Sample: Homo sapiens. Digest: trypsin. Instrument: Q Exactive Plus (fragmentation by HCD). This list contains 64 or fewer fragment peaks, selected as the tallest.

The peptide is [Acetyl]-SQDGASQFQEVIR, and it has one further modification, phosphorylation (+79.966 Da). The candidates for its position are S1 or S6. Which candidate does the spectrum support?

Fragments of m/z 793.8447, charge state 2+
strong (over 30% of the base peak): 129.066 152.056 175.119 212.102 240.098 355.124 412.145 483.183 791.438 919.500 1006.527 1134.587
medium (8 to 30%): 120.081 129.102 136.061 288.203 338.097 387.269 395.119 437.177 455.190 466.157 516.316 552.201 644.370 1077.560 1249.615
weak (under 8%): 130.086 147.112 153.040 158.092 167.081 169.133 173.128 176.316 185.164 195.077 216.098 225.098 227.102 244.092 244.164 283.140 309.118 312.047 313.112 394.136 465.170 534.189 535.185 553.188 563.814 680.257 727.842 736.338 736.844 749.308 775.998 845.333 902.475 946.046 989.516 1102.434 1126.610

The site is S1: [Acetyl]-S[Phospho]QDGASQFQEVIR. On the basis of y8 at 1006.527, y10 at 1134.587 and y11 at 1249.615, the site that fits is S1, not S6.

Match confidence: very high
Fragment assignments: 120.08 = imm(F); 129.07 = GA internal; 158.09 = y1-NH3; 175.12 = y1; 216.10 = SQ internal; 240.10 = b2-H3PO4; 244.09 = QD internal; 288.20 = y2; 355.12 = b3-H3PO4; 387.27 = y3; 412.15 = b4-H3PO4; 483.18 = b5-H3PO4; 516.32 = y4; 644.37 = y5; 791.44 = y6; 845.33 = b8-H3PO4; 902.48 = y7-NH3; 919.50 = y7; 1006.53 = y8; 1077.56 = y9; 1102.43 = b10-H3PO4; 1134.59 = y10; 1249.62 = y11